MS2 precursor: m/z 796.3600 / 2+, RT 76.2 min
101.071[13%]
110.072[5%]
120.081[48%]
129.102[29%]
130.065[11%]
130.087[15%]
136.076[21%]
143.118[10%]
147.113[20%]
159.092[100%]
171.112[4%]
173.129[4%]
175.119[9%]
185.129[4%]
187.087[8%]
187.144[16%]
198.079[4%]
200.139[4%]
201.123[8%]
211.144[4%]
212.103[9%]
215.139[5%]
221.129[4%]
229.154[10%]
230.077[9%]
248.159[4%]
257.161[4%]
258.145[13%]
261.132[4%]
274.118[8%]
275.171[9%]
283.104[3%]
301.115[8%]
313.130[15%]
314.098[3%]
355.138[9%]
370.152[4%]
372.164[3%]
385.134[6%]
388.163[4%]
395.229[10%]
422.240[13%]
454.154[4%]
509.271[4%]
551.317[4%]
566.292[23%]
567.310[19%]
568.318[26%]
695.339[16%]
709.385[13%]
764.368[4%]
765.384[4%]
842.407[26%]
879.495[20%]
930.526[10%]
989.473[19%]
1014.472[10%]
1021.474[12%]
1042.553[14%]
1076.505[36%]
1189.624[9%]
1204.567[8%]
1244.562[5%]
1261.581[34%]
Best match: GSWGQSFFEGSFQK
Confidence: 99%
Elemental formula: C74H98N18O22
Calculated monoisotopic mass: 1590.7103 Da
Mass error: -3.1 ppm
Share of listed intensity explained: 58%
Organism: Homo sapiens
Neutral mass: 1590.705 Da
Identified fragments: 147.113 is y1, 275.171 is y2, 422.240 is y3, 509.271 is y4, 566.292 is y5, 695.339 is y6, 842.407 is y7, 989.473 is y8, 1076.505 is y9, 1204.567 is y10, 1261.581 is y11, 388.163 is b4, 129.102 is y1-H2O, 130.087 is y1-NH3, 257.161 is y2-H2O, 258.145 is y2-NH3, 1244.562 is y11-NH3, 313.130 is b3-H2O, 370.152 is b4-H2O, 274.118 is internal SW, 372.164 is internal WGQ, 101.071 is imm. Q, 120.081 is imm. F, 159.092 is imm. W

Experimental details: Source species: Homo sapiens. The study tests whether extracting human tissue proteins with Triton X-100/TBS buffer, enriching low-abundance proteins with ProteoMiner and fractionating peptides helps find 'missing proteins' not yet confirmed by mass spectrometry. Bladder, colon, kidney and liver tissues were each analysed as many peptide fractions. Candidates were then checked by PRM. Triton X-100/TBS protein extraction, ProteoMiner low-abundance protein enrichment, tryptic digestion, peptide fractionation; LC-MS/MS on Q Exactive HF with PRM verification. Experimental condition: material: liver tissue; method: LC-MS/MS, Q Exactive HF. Frag. method: HCD.